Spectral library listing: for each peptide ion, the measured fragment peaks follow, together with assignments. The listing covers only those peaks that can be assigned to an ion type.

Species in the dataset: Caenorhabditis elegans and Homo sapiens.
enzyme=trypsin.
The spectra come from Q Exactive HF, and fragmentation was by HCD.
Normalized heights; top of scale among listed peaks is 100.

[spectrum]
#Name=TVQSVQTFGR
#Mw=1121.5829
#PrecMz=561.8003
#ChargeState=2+
Peak  Product m/z  Rel. Int. [%]  label
1  84.045  13  immonium Q-NH3
2  101.071  31  immonium Q
3  112.087  4  immonium R-NH3
4  120.081  30  immonium F
5  158.092  4  y1-NH3
6  159.113  4  internal SV-CO
7  173.129  100  a2
8  175.119  20  y1
9  183.113  5  b2-H2O
10  187.108  8  internal SV
11  198.087  8  internal QS-H2O
12  201.123  28  b2
13  216.098  5  internal QS
14  228.134  9  internal VQ
15  232.141  14  y2
16  315.167  6  internal VQS
17  379.207  6  y3
18  398.203  5  b4-H2O
19  452.735  22  y8-H2O++
20  480.257  15  y4
21  591.288  6  y5-NH3
22  608.316  18  y5
23  707.384  11  y6
24  794.416  32  y7
25  904.462  6  y8-H2O
26  905.457  9  y8-NH3
27  922.475  35  y8
Confidence: near certain

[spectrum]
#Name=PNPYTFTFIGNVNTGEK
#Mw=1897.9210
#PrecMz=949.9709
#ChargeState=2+
Peak  Product m/z  Rel. Int. [%]  label
1  136.076  20  immonium Y
2  147.113  16  y1
3  184.108  24  a2
4  195.077  8  b2-NH3
5  212.103  100  b2
6  216.098  5  internal NT
7  221.129  6  internal TF-CO
8  231.113  5  internal TF-H2O
9  233.129  49  internal PY-CO
10  249.124  6  internal TF
11  258.144  5  y2-H2O
12  261.124  34  internal PY
13  265.119  7  internal YT
14  292.128  7  b3-NH3
15  309.156  10  b3
16  332.161  5  internal TFT-H2O
17  333.176  13  y3
18  344.160  29  internal PYT-H2O
19  350.171  4  internal TFT
20  362.170  31  internal PYT
21  375.165  5  internal NPY
22  434.226  20  y4
23  444.224  11  a4
24  455.192  7  b4-NH3
25  472.218  9  b4
26  509.242  9  internal PYTF
27  548.268  31  y5
28  555.252  6  b5-H2O
29  556.241  7  b5-NH3
30  573.266  5  b5
31  647.341  13  y6
32  702.321  4  b6-H2O
33  757.356  7  internal PYTFTF
34  761.381  13  y7
35  801.366  5  y8-NH3
36  803.377  5  b7-H2O
37  818.400  69  y8
38  835.910  5  y15-NH3++
39  931.487  35  y9
40  1078.556  30  y10
41  1179.602  34  y11
42  1326.670  23  y12
43  1409.699  4  y13-H2O
44  1427.705  25  y13
45  1590.770  8  y14
46  1687.839  15  y15
Confidence: near certain